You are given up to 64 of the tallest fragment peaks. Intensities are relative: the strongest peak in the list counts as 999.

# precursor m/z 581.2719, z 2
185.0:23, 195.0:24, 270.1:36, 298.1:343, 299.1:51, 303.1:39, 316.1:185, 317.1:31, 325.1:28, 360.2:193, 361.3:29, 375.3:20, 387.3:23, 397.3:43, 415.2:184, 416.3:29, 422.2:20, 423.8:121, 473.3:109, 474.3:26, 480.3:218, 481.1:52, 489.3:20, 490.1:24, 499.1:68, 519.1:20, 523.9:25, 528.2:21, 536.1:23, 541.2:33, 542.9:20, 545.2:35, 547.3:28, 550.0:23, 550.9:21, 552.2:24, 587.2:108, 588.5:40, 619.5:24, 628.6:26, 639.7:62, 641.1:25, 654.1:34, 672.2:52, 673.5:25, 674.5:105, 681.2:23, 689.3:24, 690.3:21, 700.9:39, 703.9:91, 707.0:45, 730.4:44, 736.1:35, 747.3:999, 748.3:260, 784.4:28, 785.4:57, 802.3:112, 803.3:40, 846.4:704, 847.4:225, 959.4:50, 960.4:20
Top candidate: DSIVC[Carbamidomethyl]NIGHF
Conf.: 0.99
Monoisotopic mass: 1160.5284 Da
Bond coverage: 7 of 9
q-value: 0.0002
Protein match: Adenosylhomocysteinase (pi047, O13639)
Position in protein: 294-303
Measured neutral mass: 1160.529 Da
Ion assignments:
  185.0 b2-H2O
  298.1 b3-H2O
  303.1 y2
  316.1 b3
  360.2 y3
  361.3 y3 M+1
  387.3 a4
  397.3 b4-H2O
  415.2 b4
  416.3 b4 M+1
  423.8 y7^2
  473.3 y4
  474.3 y4 M+1
  480.3 y8^2
  587.2 y5
  672.2 b6-NH3
  689.3 b6
  730.4 y6-NH3
  747.3 y6
  748.3 y6 M+1
  784.4 b7-H2O
  802.3 b7
  803.3 b7 M+1
  846.4 y7
  847.4 y7 M+1
  959.4 y8
  960.4 y8 M+1

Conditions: The sample analysed here came from Schizosaccharomyces pombe OY26. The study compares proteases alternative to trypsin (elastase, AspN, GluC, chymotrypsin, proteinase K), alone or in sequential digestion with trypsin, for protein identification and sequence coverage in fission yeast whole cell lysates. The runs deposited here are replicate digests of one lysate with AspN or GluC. Experimental condition: strain: oy26; material: whole cell lysate; extract: in-gel digest with AspN. The protein sample was treated with Asp-N for digestion. The fragmentation method was CID, and the measurements were made on LTQ Orbitrap Elite. Fragment m/z values are accurate only to about 0.5.